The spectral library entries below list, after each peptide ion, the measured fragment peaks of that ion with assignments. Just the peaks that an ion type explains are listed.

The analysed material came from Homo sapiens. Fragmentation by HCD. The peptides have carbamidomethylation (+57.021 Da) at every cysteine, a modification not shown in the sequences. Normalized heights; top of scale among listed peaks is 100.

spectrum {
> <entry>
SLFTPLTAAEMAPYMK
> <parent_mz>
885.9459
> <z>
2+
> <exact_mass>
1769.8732
#Peak m/z	RelativeIntensity %	ion
129.102	2	y1-H2O
130.086	3	y1-NH3
136.076	4	immonium Y
173.128	52	a2
183.149	18	internal PL-CO
201.123	55	b2
211.144	17	internal PL
221.128	16	internal FT-CO
231.113	7	internal FT-H2O
249.123	39	internal FT
261.123	10	y2-NH3
278.153	15	y2
294.181	8	internal TPL-H2O
312.191	14	internal TPL
330.182	6	b3-H2O
348.191	40	b3
383.227	6	internal PLTA
392.162	5	internal PYM
403.166	3	internal AAEM
431.225	10	b4-H2O
441.219	4	y3
449.239	26	b4
454.265	6	internal PLTAA
528.280	5	b5-H2O
538.269	84	y4
583.309	10	internal PLTAAE
609.306	26	y5
641.368	4	b6-H2O
652.827	7	y12-H2O++
653.323	8	y12-H2O++ isotope
661.829	18	y12++
712.351	6	y13++
740.346	19	y6
776.881	9	y14-H2O++
869.386	16	y7
876.943	5	precursor-H2O++
940.426	27	y8
1011.463	27	y9
1112.512	41	y10
1225.597	9	y11
1322.646	100	y12
1423.701	14	y13
1570.759	6	y14
}
Probability correct: 0.99

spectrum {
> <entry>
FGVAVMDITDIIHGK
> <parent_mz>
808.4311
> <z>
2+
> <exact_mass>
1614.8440
#Peak m/z	RelativeIntensity %	ion
120.081	18	immonium F
129.103	6	y1-H2O
143.118	8	internal VA-CO
171.113	10	internal VA
195.088	8	internal HG
204.134	15	y2
205.097	34	b2
227.175	5	internal II
228.134	16	internal GVA
276.170	8	a3
304.166	63	b3
323.183	6	y3-H2O
327.203	16	internal GVAV
341.193	53	y3
347.207	16	a4
375.202	64	b4
417.179	7	internal AVMD
445.193	3	internal DITD
446.276	25	a5
454.277	24	y4
474.270	15	b5
567.361	12	y5
682.388	11	y6
783.437	31	y7
896.519	22	y8
1011.548	52	y9
1124.571	5	y10-H2O
1142.589	100	y10
1241.656	39	y11
1312.691	17	y12
}
Probability correct: 0.99